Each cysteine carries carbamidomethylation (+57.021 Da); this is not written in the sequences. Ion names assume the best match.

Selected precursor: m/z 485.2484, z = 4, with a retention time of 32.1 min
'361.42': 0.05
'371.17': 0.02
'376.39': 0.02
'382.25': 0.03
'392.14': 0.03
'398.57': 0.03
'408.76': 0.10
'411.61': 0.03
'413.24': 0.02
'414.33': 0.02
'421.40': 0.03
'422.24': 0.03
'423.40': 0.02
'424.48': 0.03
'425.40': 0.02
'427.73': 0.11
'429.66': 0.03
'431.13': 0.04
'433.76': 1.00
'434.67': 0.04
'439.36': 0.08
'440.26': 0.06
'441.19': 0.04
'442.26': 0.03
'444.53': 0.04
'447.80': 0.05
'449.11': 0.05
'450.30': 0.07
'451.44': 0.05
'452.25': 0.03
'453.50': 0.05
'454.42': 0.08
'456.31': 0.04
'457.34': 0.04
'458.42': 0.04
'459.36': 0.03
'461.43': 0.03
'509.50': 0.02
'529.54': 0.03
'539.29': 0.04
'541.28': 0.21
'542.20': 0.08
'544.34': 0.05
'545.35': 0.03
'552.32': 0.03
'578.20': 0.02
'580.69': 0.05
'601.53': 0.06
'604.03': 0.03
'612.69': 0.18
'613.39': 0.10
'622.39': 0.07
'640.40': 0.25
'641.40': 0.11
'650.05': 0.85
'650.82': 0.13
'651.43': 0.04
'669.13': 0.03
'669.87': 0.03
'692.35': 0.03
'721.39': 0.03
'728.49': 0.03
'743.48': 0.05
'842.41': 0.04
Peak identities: [(721.39, "y6"), (650.05, "y12 2+"), (433.76, "y12 3+"), (413.24, "b4"), (541.28, "b6"), (640.40, "b7"), (427.73, "y12-H2O 3+"), (542.20, "b6 M+1"), (641.40, "b7 M+1")]
Assignment: HFGAAGVPGSHAKPFTSNR [0.99]
Modified residues: none | Calculated monoisotopic mass: 1936.9656 Da | Error: -0.6 ppm | Intensity explained: 52% | Bond coverage: 4 of 18 | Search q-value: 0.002 | Precursor neutral mass: 1936.964 Da | Stretches of unproven order: H1-A4, A5-G6, P8-K13, P14-R19

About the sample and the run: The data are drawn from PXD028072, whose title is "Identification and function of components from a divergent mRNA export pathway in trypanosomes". The biological material was derived from Trypanosoma cruzi Dm28c. The sample: strain: Dm28c; treatment: pull-down bait TcSub2. Cleavage enzyme: trypsin. Instrument used: LTQ Orbitrap XL ETD. Fragment tolerance: 0.5 m/z.